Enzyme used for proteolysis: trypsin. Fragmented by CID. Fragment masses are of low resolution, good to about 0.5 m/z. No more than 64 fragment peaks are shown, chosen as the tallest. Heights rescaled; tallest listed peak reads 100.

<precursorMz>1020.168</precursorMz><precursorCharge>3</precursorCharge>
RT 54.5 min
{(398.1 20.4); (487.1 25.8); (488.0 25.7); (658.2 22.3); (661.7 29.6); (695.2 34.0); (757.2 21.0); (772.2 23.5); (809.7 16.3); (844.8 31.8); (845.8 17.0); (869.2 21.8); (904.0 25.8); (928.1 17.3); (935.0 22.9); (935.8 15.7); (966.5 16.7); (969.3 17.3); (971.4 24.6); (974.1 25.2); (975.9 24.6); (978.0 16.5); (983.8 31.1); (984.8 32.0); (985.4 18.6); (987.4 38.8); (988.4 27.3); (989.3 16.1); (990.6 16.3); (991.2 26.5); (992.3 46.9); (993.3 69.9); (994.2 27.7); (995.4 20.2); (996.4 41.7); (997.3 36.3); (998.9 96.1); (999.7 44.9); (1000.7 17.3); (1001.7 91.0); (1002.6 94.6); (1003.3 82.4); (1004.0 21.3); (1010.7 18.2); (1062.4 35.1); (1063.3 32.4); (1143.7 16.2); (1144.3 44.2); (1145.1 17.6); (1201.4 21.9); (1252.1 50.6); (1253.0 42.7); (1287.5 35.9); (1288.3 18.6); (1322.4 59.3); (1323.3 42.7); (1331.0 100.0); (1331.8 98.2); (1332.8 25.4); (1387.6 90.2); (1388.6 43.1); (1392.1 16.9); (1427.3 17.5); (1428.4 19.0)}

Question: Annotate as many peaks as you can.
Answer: b3 = 398.1, y12²⁺ = 661.7, b7 = 772.2, b15²⁺ = 869.2, y16²⁺ = 904.0, b26³⁺ or y26³⁺ = 971.4, y17²⁺ = 985.4, b9 = 992.3, y19²⁺ = 1062.4, y20²⁺ = 1144.3, y21²⁺ = 1201.4, y22²⁺ = 1252.1, y23²⁺ = 1287.5, y12 = 1322.4, y12 isotope = 1323.3, y24²⁺ = 1331.0, y25²⁺ = 1387.6, b25²⁺ = 1392.1

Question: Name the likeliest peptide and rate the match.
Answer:
1. M[Oxidation]HLSATDYGPYLQNEPSPLHTTTLVEK (confident, 99%)